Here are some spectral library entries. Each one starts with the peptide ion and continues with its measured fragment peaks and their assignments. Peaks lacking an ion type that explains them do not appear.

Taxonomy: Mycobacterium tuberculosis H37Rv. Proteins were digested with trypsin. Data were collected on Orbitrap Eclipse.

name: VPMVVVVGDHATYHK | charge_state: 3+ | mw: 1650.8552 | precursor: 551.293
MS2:
110.071[50] immonium H
129.102[33] y1-H2O
130.086[20] y1-NH3
147.113[25] y1
169.133[35] a2
171.149[59] int VV-CO
197.129[32] b2
199.144[50] int VV
201.106[100] int PM-CO
203.121[49] int MV-CO
229.101[98] int PM
231.117[43] int MV
284.172[25] y2
298.214[32] int VVV
328.170[85] b3
330.187[52] int MVV
378.695[20] y6++
427.239[55] b4
505.247[20] y9-H2O++
514.253[58] y9++
518.272[47] y14+++
526.308[25] b5
548.285[22] y4
554.782[21] y10-H2O++
563.788[63] y10++
613.322[53] y11++
619.322[34] y5
662.857[57] y12++
728.377[35] y13++
756.382[39] y6
910.418[21] y8-H2O
928.430[90] y8
1009.496[24] y9-H2O
1027.498[86] y9
1126.566[56] y10
1225.633[27] y11
$$$$
Est. probability: 0.99

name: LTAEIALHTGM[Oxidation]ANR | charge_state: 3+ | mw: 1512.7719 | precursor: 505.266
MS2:
173.092[33] int TA
175.119[36] y1
187.144[85] a2
197.128[49] b2-H2O
201.087[36] int AE
215.139[39] b2
302.136[32] int TAE
314.171[45] int AEI
385.209[41] int AEIA
392.680[34] y7-H2O++
401.686[50] y7++
493.747[47] y9++
550.287[36] y10++
564.256[41] y5
601.309[69] y6-CH4SO
614.810[33] y11++
618.329[51] y12-CH4SO++
650.330[96] y12++
665.308[84] y6
700.851[54] y13++
738.366[88] y7-CH4SO
802.365[100] y7
851.450[38] y8-CH4SO
915.447[35] y8
922.486[45] y9-CH4SO
986.483[39] y9
$$$$
Est. probability: 0.99